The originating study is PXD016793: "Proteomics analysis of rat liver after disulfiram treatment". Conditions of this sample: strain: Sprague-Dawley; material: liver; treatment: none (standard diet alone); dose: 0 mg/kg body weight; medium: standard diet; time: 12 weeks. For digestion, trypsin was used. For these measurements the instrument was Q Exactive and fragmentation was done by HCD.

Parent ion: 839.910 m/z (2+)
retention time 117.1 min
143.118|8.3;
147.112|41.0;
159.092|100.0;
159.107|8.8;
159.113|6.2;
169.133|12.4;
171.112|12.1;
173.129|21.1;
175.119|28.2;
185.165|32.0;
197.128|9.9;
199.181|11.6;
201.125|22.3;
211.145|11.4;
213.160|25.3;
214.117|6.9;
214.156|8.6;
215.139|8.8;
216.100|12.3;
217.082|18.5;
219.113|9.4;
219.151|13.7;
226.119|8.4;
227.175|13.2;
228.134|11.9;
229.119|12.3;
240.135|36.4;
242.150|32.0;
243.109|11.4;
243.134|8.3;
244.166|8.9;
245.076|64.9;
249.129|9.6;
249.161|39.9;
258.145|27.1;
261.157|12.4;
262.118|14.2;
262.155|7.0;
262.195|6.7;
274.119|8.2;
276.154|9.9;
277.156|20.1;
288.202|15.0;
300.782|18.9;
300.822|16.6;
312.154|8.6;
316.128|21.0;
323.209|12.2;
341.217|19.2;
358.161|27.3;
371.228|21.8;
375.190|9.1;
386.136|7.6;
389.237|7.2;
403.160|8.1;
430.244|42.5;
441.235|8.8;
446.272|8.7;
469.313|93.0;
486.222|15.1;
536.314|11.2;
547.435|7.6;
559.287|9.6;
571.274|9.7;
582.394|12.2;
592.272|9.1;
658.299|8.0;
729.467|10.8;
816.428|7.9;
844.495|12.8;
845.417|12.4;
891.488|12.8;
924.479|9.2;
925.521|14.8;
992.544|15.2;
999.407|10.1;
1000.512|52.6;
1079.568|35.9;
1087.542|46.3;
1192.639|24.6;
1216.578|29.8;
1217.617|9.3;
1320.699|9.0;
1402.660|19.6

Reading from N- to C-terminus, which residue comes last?
Lysine, K.

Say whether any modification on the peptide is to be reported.
No, none.

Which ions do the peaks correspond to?
147.112: y1+, 430.244: y3+, 559.287: y4+, 816.428: y7+, 1000.512: y9+, 1087.542: y10+, 1216.578: y11+, 1402.660: y12+, 277.156: b2+, 592.272: b4+, 249.161: a2+, 240.135: int(SAV-H2O), 258.145: int(SAV), 403.160: int(WES), 571.274: int(PSSAVE), 159.092: imm(W)

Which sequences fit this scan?
YLWESPSSAVEPWK
ID confidence: 99%
Another precursor seems to contribute: DEIQISTGNALFIEK [z=2] - 245.076: b2+, 276.154: y2+, 358.161: b3+, 389.237: y3+, 486.222: b4+, 891.488: y8+, 992.544: y9+, 1079.568: y10+